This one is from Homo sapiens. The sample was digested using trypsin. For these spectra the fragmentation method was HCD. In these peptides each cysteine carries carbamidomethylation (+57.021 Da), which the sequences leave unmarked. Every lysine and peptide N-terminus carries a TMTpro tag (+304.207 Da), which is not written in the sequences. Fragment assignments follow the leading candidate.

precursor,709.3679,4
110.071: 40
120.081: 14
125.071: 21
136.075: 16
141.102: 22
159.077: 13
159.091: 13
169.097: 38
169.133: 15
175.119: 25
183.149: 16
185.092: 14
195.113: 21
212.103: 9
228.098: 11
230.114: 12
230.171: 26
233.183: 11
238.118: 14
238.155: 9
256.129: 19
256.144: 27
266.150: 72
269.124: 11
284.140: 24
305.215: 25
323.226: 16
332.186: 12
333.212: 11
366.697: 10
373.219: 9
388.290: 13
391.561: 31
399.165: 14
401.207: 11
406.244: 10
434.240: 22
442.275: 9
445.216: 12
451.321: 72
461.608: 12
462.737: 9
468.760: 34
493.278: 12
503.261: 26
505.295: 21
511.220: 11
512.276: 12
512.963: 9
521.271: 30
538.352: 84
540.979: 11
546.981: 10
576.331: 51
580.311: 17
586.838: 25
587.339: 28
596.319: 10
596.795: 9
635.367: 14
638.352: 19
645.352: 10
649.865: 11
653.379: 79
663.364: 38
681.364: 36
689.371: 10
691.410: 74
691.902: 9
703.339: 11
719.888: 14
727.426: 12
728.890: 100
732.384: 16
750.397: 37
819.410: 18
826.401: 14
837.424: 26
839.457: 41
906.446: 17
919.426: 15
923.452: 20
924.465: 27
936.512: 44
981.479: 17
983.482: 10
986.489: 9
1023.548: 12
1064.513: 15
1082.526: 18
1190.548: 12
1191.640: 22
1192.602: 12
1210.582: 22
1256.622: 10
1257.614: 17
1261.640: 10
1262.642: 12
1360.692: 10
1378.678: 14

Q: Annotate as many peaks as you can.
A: 451.32 = y1 +K, 538.35 = y2 +S, 653.38 = y3 +D, 839.46 = y4 +W, 936.51 = y5 +P, 468.76 = y5++, 1023.55 = y6 +S, 512.28 = y6++, 1191.64 = y8 +PA, 596.32 = y8++, 728.89 = y11++ +PPA, 505.30 = b2 +EA, 576.33 = b3 +A, 663.36 = b4 +S, 750.40 = b5 +S, 837.42 = b6 +S, 924.47 = b7 +S, 981.48 = b8 +G, 1082.53 = b9 +T, 1210.58 = b10 +Q, 1378.68 = b12 +PA, 635.37 = y3-H2O, 719.89 = y11-H2O++, 1192.60 = y22-NH3++, 645.35 = b4-H2O, 732.38 = b5-H2O, 819.41 = b6-H2O, 906.45 = b7-H2O, 1064.51 = b9-H2O, 141.10 = internal PA-CO, 159.08 = internal AS, 169.10 = internal PA, 185.09 = internal SP, 195.11 = internal PP, 212.10 = internal TQ-H2O, 230.11 = internal TQ, 238.12 = internal PAS-H2O, 256.13 = internal PAS, 256.14 = internal PW-CO, 266.15 = internal PAP, 284.14 = internal PW, 399.17 = internal PWD, 434.24 = internal PAPPA, 521.27 = internal PPAPAS, 159.09 = W immonium, 305.22 = tag ion

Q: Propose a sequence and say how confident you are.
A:
- EAASSSSGTQPAPPAPASPWDSK | almost certain, 99%

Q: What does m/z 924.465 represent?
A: What appears at m/z 924.465 is b7, namely the first 7 residues (EAASSSS), charge 1+.

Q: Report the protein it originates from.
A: Splicing factor, arginine/serine-rich 19 (SCAF1, Q9H7N4), residues 531 to 553.